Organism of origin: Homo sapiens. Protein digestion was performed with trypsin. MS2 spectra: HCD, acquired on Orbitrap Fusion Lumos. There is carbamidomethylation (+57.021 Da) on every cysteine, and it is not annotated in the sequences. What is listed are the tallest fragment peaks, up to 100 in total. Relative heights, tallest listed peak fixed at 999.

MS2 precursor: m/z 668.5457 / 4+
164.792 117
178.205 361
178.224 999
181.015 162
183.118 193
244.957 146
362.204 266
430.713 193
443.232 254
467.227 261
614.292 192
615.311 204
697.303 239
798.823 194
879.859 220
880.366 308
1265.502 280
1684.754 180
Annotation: 467.23 [y3], 614.29 [y4], 1265.50 [y9], 697.30 [y10²⁺], 879.86 [y13²⁺], 1684.75 [b12], 880.37 [y13²⁺ isotope]
Suggested sequence: (ac)-SHK(gg)QIYYSDKYDDEEFEYR
Confidence: very likely, 85%
Runners-up: another sequence or form, long shot, 15%
Mods: acetylation on the N-terminus and a diglycine remnant of ubiquitin on K3
Calculated monoisotopic mass: 2670.1510 Da
Mass error: +1.0 ppm
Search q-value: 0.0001
Source protein: Cyclin-dependent kinases regulatory subunit 1 (CKS1B, P61024)
Stretches of unproven order: S1-Y6, Y7-D9, Y11-D12, D13-E15, E17-R19